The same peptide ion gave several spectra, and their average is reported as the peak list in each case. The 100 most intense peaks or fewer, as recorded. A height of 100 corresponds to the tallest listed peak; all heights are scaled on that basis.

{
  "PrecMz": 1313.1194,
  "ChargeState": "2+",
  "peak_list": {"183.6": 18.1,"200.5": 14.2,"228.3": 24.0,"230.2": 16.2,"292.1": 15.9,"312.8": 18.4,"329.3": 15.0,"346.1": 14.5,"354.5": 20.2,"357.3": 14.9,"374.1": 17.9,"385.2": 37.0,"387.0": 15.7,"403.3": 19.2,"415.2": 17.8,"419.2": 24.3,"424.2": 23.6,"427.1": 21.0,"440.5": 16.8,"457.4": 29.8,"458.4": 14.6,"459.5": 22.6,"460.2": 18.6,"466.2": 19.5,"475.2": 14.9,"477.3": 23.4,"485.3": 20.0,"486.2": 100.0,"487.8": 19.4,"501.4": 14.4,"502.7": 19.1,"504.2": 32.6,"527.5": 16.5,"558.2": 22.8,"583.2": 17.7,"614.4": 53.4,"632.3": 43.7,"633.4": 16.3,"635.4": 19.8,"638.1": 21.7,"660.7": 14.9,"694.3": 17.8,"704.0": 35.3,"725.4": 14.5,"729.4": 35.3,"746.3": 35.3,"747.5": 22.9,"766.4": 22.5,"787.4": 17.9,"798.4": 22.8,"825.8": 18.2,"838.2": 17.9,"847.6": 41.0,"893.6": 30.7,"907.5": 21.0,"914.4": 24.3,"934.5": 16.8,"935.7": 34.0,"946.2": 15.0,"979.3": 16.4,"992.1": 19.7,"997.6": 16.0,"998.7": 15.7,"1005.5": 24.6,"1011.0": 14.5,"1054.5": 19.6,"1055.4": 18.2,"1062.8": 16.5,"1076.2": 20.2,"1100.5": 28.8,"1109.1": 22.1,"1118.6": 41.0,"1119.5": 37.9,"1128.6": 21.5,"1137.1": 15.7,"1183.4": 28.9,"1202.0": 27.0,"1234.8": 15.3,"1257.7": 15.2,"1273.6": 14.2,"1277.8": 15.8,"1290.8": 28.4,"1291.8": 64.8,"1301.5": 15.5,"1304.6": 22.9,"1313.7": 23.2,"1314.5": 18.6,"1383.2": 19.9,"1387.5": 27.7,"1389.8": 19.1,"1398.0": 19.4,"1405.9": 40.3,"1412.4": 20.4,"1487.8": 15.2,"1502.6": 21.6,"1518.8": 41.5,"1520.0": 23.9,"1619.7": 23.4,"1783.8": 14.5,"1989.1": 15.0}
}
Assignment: Q(-17.03)FSGTQPLYTLDGDGTLTNN(+0.98)QSGVK (95%)
Mods: cyclisation to pyroglutamate on Q1 and deamidation on N20
Calculated mass: 2624.2242 Da
Matched intensity: 23%
Protein: Maltose/maltodextrin transport system permease protein MalF (malF, P02916)
What each peak is: 486.2 b5-H2O, 1291.8 y13, 614.4 b6-H2O, 632.3 b6, 385.2 b4-H2O, 704.0 y14++, 729.4 b7, 504.2 b5, 1005.5 b9, 228.3 y2-H2O, 403.3 b4, 997.6 y19++, 1257.7 y24++, 1783.8 y17, 346.1 b3, 1273.6 y13-H2O

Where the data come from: The origin of the sample is Escherichia coli. Ions fragmented via HCD. Fragment masses are of low resolution, good to about 0.5 m/z.